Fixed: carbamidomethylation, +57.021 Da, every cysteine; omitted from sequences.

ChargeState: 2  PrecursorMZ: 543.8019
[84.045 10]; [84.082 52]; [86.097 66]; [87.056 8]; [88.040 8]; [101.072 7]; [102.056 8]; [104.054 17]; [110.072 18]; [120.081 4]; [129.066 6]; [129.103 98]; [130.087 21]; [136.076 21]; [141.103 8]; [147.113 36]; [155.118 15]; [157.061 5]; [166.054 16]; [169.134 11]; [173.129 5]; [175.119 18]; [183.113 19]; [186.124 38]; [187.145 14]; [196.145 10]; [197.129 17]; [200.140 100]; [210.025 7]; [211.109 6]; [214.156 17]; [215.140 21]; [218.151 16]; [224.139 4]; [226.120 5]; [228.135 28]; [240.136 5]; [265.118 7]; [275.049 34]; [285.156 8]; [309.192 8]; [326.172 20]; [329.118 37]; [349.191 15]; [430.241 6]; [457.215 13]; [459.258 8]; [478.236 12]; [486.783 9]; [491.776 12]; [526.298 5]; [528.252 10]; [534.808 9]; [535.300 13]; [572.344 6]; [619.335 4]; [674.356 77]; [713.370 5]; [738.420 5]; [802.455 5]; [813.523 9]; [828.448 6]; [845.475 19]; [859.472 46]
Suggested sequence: NLGKPVEMAK (confident)
Modifications: none
Formula: C47H83N13O14S
Theoretical neutral mass: 1085.5903 Da
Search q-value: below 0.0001
Observed mass: 1085.589 Da
Residues the ladder does not order: P5-V6
Fragment ions:
mz,ion
200.140,a2
129.103,y1-H2O
674.356,y6
86.097,L/I immonium
84.082,K-NH3 immonium
859.472,y8
186.124,internal GK
147.113,y1
228.135,b2
130.087,y1-NH3
326.172,internal PVE
104.054,M immonium
197.129,internal PV
218.151,y2
349.191,y3
457.215,internal PVEM
478.236,y4
169.134,internal PV-CO
84.045,E-H2O immonium
528.252,internal PVEMA
486.783,y9(2+)
102.056,E immonium
285.156,b3
87.056,a1
211.109,b2-NH3
430.241,y8(2+)
738.420,b7
802.455,y7

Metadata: The sample material stems from Fusarium graminearum. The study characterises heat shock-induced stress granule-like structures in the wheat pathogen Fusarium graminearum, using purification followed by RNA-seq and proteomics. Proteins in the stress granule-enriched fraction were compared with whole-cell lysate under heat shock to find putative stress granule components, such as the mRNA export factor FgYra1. The sample: extract: stress granule-enriched fraction. Proteins were proteolysed with trypsin. The measurements were made on Q Exactive.